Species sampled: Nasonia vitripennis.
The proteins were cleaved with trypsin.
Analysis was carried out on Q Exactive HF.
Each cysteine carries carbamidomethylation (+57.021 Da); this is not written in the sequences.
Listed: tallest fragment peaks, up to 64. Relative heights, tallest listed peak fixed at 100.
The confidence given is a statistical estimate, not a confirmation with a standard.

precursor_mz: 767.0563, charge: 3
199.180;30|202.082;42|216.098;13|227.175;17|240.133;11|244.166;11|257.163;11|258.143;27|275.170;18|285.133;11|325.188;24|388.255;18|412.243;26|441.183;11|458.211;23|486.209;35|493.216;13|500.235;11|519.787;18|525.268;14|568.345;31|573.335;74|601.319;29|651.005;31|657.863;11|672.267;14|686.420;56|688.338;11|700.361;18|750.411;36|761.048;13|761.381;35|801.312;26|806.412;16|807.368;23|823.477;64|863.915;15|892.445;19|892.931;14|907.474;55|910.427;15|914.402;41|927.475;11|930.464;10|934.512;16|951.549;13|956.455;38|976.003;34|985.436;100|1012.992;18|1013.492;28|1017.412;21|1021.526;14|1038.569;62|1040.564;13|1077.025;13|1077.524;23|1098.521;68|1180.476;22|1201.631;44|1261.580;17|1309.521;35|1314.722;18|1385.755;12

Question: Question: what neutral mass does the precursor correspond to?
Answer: Evaluating 3 × (m/z − 1.00728) gives 2298.147 Da.

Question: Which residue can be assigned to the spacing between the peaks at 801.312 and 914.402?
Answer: Spacing 113.090 -> leucine or isoleucine (L/I), residue mass 113.084.

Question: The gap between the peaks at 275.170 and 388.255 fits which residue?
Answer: Spacing 113.085 -> leucine or isoleucine (L/I), residue mass 113.084.

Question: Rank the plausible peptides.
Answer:
* SNFHGEELALYSQHLGQLQK (99%)

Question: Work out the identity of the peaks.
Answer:
202.082 → b2
216.098 → internal SQ
258.143 → y2-NH3
275.170 → y2
285.133 → internal FH
388.255 → y3
412.243 → y7^2
458.211 → a4
486.209 → b4
493.216 → b9^2
519.787 → y9^2
573.335 → y5
601.319 → y10^2
651.005 → y17^3
657.863 → y11^2
672.267 → b6
686.420 → y6
761.048 → prec-H2O^3
761.381 → prec-NH3^3
801.312 → b7
807.368 → b14^2
823.477 → y7
863.915 → b15^2
907.474 → y16^2
914.402 → b8
934.512 → y8-NH3
956.455 → b17^2
976.003 → y17^2
985.436 → b9
1012.992 → b18^2
1013.492 → b18^2 13C
1038.569 → y9
1077.025 → b19^2
1077.524 → b19^2 13C
1098.521 → b10
1201.631 → y10
1261.580 → b11
1314.722 → y11
1385.755 → y12